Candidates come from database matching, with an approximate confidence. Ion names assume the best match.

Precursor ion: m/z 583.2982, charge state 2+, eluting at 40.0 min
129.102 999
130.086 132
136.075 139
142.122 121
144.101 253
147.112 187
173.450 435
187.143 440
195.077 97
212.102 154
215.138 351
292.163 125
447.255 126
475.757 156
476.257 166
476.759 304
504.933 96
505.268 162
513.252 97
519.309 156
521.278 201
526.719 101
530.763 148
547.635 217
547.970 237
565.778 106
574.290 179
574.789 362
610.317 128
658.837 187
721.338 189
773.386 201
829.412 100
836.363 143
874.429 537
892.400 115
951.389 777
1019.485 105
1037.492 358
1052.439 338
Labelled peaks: 147.112 (y1), 447.255 (y5), 610.317 (y6), 773.386 (y7), 874.429 (y8), 1037.492 (y9), 292.163 (b2), 1019.485 (b9), 129.102 (y1-H2O), 130.086 (y1-NH3), 574.290 (precursor-H2O^2), 574.789 (precursor-NH3^2), 136.075 (immonium Y)
Matches:
* KYTYYASAAK, 99%
PTMs: none | Precursor mass error: +0.3 ppm | Measured neutral mass: 1164.582 Da

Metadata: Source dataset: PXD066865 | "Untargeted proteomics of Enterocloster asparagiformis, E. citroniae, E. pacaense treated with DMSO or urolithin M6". Conditions of this sample: material: cell lysate; treatment: vehicle (DMSO); time: 4 h. enzyme=trypsin. Instrument | Orbitrap Fusion.